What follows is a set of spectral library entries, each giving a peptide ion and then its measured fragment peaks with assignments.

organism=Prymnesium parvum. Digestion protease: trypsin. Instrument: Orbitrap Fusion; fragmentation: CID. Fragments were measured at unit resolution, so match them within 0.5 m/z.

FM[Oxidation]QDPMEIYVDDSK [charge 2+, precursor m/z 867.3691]
295.29 (rel. int. 28) [b2]
399.98 (rel. int. 13)
464.25 (rel. int. 21) [y4]
538.24 (rel. int. 50) [b4]
563.43 (rel. int. 26) [y5]
623.27 (rel. int. 13)
682.72 (rel. int. 16)
703.79 (rel. int. 39)
707.39 (rel. int. 14)
708.22 (rel. int. 22)
711.37 (rel. int. 18)
726.11 (rel. int. 19)
726.44 (rel. int. 39) [y6]
729.80 (rel. int. 14)
745.03 (rel. int. 19)
748.43 (rel. int. 19) [b6-H2O]
749.47 (rel. int. 14)
766.47 (rel. int. 24) [b6]
769.52 (rel. int. 14)
773.06 (rel. int. 15)
778.36 (rel. int. 18)
784.72 (rel. int. 17)
789.29 (rel. int. 17)
797.64 (rel. int. 14)
801.63 (rel. int. 26)
825.86 (rel. int. 20)
826.32 (rel. int. 23)
831.48 (rel. int. 34)
833.92 (rel. int. 22)
835.42 (rel. int. 39)
839.64 (rel. int. 18) [y7]
840.24 (rel. int. 24)
841.78 (rel. int. 18)
842.76 (rel. int. 15)
845.65 (rel. int. 29)
845.97 (rel. int. 16)
849.32 (rel. int. 18)
849.87 (rel. int. 21)
857.87 (rel. int. 31)
858.45 (rel. int. 37) [precursor-H2O^2]
872.43 (rel. int. 23)
893.60 (rel. int. 19)
895.34 (rel. int. 20) [b7]
915.52 (rel. int. 41)
916.45 (rel. int. 24)
960.03 (rel. int. 13)
968.46 (rel. int. 25) [y8]
988.54 (rel. int. 14)
1008.43 (rel. int. 43) [b8]
1030.48 (rel. int. 14)
1057.44 (rel. int. 15)
1065.45 (rel. int. 14)
1089.11 (rel. int. 18)
1171.45 (rel. int. 26) [b9]
1196.48 (rel. int. 100) [y10]
1261.67 (rel. int. 24)
1270.66 (rel. int. 16) [b10]
1288.56 (rel. int. 16)
1311.28 (rel. int. 14)
1311.63 (rel. int. 32) [y11]
1312.02 (rel. int. 14)
1314.66 (rel. int. 16)
1439.69 (rel. int. 55) [y12]
1454.79 (rel. int. 17)
Confidence: very strong, 99%